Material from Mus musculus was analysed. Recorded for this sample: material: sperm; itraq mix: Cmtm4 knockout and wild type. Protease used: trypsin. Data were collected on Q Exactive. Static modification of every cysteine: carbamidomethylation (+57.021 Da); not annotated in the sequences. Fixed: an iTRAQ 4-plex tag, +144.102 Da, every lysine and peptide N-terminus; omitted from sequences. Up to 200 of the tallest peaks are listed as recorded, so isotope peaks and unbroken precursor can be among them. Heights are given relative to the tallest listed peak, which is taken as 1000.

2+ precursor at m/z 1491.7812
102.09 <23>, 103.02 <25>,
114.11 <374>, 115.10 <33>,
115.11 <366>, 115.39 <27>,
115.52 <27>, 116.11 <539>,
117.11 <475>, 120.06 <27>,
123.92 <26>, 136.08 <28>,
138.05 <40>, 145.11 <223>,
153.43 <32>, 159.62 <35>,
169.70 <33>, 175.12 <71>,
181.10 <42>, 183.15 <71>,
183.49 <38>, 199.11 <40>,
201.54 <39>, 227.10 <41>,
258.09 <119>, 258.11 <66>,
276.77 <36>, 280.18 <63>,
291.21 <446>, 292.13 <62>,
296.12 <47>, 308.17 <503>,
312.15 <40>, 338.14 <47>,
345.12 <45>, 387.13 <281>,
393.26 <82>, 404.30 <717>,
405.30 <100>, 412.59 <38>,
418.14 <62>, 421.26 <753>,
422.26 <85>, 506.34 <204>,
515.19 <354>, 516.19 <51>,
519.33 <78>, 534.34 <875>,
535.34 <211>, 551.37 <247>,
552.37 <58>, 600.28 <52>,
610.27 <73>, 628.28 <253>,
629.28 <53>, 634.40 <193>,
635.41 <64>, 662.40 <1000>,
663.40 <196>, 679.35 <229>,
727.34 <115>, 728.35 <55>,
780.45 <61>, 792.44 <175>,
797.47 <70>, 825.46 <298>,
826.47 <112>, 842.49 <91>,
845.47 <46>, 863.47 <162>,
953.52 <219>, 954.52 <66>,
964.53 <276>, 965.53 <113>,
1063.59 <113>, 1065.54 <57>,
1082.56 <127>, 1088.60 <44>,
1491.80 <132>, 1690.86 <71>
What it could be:
1. YLLQYQEPIPCEQLVTALCDIK - 0.99
Calculated mass: 2981.5486 Da | Share of listed intensity explained: 88% | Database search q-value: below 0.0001 | Neutral mass: 2981.548 Da | Residues the ladder does not order: P8-I9, P10-L14
Peak annotations: {"662.40": "b4", "534.34": "b3", "421.26": "b2", "404.30": "y2", "116.11": "tag reporter", "308.17": "b1", "117.11": "tag reporter", "291.21": "y1", "114.11": "tag reporter", "115.11": "tag reporter", "515.19": "int. PCEQ", "825.46": "b5", "387.13": "int. PCE", "964.53": "y7", "628.28": "int. PCEQL", "679.35": "y4", "145.11": "whole tag", "953.52": "b6", "535.34": "b3 isotope", "506.34": "a3", "663.40": "b4 isotope", "634.40": "a4", "792.44": "y5", "863.47": "y6", "1082.56": "b7", "258.09": "int. PC", "727.34": "int. PCEQLV", "965.53": "y7 isotope", "1063.59": "y8", "826.47": "b5 isotope", "405.30": "y2 isotope", "422.26": "b2 isotope", "393.26": "a2", "519.33": "y3", "1690.86": "y13", "797.47": "a5", "258.11": "int. QE", "954.52": "b6 isotope", "635.41": "a4 isotope", "280.18": "a1", "292.13": "int. QY", "418.14": "int. CEQ", "1065.54": "b7-NH3", "728.35": "int. PCEQLV isotope", "629.28": "int. PCEQL isotope", "516.19": "int. PCEQ isotope", "845.47": "y6-H2O", "227.10": "int. EP", "199.11": "int. EP-CO", "115.10": "tag reporter", "136.08": "imm(Y)"}